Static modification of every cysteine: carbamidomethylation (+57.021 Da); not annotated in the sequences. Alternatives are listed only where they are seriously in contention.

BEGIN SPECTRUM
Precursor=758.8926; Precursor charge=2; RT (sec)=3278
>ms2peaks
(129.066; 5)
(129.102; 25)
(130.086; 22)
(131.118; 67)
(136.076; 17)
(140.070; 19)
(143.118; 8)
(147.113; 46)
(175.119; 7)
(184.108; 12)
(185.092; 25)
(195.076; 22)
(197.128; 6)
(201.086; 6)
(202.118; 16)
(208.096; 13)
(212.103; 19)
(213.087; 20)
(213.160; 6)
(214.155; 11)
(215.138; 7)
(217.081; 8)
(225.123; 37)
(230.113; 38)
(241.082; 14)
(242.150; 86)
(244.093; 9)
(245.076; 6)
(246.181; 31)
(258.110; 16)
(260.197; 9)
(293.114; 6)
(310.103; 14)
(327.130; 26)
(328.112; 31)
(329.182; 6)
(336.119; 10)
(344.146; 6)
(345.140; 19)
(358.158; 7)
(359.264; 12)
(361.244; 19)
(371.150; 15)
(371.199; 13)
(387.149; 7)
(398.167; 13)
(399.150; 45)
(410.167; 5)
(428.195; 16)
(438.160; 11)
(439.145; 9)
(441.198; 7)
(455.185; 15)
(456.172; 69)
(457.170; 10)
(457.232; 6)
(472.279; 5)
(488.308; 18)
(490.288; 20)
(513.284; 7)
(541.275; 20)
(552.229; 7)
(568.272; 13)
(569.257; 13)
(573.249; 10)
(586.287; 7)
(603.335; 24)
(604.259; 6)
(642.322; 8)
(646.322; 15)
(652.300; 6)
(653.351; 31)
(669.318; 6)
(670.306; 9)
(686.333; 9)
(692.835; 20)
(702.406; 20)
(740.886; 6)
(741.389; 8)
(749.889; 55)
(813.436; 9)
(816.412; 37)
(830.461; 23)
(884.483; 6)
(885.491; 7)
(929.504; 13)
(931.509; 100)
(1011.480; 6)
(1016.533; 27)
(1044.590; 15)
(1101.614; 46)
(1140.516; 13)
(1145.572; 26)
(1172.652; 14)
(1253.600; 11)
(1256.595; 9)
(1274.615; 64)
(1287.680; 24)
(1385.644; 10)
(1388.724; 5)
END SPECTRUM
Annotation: 147.11 [y1], 246.18 [y2], 359.26 [y3], 488.31 [y4], 603.34 [y5], 702.41 [y6], 830.46 [y7], 931.51 [y8], 1044.59 [y9], 1101.61 [y10], 1172.65 [y11], 1287.68 [y12], 1388.72 [y13], 230.11 [b2], 345.14 [b3], 586.29 [b6], 129.10 [y1-18], 130.09 [y1-17], 813.44 [y7-17], 212.10 [b2-18], 213.09 [b2-17], 327.13 [b3-18], 328.11 [b3-17], 398.17 [b4-18], 399.15 [b4-17], 455.19 [b5-18], 456.17 [b5-17], 568.27 [b6-18], 569.26 [b6-17], 669.32 [b7-18], 670.31 [b7-17], 1011.48 [b10-18], 1140.52 [b11-18], 1253.60 [b12-18], 202.12 [a2], 749.89 [precursor-18(2+)], 129.07 [internal AG], 197.13 [internal IT-18], 213.16 [internal IV], 215.14 [internal IT], 217.08 [internal TD], 242.15 [internal AGI], 244.09 [internal DAG], 245.08 [internal DE], 329.18 [internal TQV], 344.15 [internal VDE], 358.16 [internal DEI], 457.23 [internal VDEI]
Peptide call: QTDAGITQVDEIVK
Reliability: probable, 90%
Modified residues: none
Chemical formula: C64H109N17O25
Calculated monoisotopic mass: 1515.7781 Da
Matched intensity: 56%
Protein: Ribosome-recycling factor (frr, Q1D1I2)
Order not shown by the fragments: none

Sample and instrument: Taxon: Myxococcus xanthus DK 1622. The sample: strain: DK1622 derivative. Protein cleavage by trypsin. Instrument of acquisition: Q Exactive.